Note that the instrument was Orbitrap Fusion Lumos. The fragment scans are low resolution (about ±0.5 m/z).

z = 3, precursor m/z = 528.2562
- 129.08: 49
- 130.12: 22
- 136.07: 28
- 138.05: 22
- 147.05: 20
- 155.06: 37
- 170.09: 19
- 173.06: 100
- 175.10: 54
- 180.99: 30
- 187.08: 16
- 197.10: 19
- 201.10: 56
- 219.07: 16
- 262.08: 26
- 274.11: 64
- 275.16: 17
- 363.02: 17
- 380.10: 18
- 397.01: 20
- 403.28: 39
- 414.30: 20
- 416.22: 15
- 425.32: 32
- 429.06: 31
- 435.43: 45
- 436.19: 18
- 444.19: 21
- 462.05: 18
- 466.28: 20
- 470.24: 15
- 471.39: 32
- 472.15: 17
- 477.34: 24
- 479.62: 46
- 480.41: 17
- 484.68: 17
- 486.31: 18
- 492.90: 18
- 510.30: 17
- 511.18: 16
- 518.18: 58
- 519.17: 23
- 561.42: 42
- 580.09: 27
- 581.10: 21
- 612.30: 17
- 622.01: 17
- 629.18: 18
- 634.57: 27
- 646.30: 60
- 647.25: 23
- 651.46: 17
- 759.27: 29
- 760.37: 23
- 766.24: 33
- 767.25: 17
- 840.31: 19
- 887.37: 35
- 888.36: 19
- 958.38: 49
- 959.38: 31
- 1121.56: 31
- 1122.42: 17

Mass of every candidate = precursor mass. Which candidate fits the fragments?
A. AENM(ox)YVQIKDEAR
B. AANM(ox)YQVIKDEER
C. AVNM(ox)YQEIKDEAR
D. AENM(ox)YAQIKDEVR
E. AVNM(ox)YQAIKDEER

Answer D: AENM(ox)YAQIKDEVR.

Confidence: 0.99
Peaks accounted for: 136.07 is imm Y, 173.06 is a(2), 175.10 is y(1), 201.10 is b(2), 274.11 is y(2), 380.10 is y(6)++, 403.28 is y(3), 444.19 is y(7)++ or b(4)-H2O, 462.05 is b(4), 479.62 is y(8)++, 518.18 is y(4), 519.17 is y(4) iso1, 561.42 is y(9)++, 629.18 is y(5)-NH3, 646.30 is y(5), 647.25 is y(5) iso1, 759.27 is y(6), 887.37 is y(7), 888.36 is y(7) iso1, 958.38 is y(8), 959.38 is y(8) iso1, 1121.56 is y(9), 1122.42 is y(9) iso1